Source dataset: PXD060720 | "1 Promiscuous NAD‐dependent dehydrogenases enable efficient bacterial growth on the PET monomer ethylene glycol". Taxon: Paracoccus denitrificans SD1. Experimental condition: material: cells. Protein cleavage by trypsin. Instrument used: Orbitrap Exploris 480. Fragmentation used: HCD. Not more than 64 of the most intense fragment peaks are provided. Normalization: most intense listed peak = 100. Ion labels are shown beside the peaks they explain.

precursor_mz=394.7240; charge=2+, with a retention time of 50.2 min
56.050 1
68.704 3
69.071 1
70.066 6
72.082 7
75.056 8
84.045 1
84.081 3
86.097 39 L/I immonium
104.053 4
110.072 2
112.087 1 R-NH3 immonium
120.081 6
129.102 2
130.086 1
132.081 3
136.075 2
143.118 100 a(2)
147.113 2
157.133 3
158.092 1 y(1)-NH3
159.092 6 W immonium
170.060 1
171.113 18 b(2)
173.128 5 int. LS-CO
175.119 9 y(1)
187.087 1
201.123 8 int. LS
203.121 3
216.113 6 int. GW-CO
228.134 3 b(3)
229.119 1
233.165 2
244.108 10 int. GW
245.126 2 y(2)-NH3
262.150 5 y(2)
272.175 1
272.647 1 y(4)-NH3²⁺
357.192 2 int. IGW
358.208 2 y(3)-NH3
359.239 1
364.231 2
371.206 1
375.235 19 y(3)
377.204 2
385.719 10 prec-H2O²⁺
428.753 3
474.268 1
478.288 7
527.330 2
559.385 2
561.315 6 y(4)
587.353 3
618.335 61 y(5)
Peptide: GIGWLSR (prob. 99%)
Mods: none
Elemental formula: C36H57N11O9
Precursor mass error: -0.8 ppm
Share of listed intensity explained: 78%
Species: Paracoccus denitrificans
Neutral mass: 787.433 Da